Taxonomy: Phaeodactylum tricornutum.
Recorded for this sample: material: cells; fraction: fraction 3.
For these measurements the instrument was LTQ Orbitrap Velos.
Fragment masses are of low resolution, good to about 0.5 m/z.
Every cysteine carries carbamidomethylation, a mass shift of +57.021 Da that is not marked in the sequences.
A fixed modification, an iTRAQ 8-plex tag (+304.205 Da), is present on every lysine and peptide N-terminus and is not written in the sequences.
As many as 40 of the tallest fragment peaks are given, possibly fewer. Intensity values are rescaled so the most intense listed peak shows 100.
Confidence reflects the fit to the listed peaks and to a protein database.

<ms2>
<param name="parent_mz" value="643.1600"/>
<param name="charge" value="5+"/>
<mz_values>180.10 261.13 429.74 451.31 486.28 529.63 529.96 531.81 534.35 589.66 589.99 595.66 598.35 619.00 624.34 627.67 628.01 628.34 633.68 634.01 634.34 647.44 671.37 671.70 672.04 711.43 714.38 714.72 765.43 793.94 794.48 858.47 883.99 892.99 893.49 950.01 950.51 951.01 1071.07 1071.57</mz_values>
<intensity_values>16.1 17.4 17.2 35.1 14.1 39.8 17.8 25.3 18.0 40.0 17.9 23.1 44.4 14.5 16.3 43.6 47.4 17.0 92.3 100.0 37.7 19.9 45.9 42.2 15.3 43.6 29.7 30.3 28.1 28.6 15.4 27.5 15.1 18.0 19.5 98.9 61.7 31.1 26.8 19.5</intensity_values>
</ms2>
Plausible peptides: unassigned